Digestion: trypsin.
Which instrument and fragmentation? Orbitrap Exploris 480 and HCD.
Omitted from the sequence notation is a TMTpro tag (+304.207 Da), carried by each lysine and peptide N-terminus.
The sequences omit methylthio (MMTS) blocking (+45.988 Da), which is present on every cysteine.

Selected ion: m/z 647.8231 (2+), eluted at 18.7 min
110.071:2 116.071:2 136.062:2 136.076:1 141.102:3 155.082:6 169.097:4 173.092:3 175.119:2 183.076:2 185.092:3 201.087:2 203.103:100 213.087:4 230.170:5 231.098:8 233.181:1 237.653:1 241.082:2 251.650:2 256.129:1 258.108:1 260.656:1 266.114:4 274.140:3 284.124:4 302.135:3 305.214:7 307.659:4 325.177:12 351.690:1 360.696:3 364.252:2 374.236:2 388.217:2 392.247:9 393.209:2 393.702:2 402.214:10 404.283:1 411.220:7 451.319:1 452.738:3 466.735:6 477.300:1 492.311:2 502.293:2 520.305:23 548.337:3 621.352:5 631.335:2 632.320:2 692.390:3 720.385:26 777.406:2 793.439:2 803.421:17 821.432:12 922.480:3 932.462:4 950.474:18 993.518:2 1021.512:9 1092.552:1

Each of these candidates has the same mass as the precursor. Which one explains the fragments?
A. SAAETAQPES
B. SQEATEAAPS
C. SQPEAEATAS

The answer is B.

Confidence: secure, 99%
Marked peaks: internal AP-CO = 141.10, internal AT-H2O = 155.08, internal AP = 169.10, internal AT = 173.09, internal EA-H2O = 183.08, y2-H2O = 185.09, internal EA = 201.09, y2 = 203.10, internal TE-H2O = 213.09, internal TE = 231.10, y3-H2O = 256.13, internal QE = 258.11, y3 = 274.14, internal EAT-H2O = 284.12, internal EAT = 302.14, intact tag = 305.21, a1 = 364.25, b1 = 392.25, a2 = 492.31, b2-H2O = 502.29, b2 = 520.31, a3 = 621.35, b3-H2O = 631.34, b3-NH3 = 632.32, a4 = 692.39, b4 = 720.39, a5 = 793.44, b5-H2O = 803.42, b5 = 821.43, a6 = 922.48, b6-H2O = 932.46, b6 = 950.47, a7 = 993.52, b7 = 1021.51, b8 = 1092.55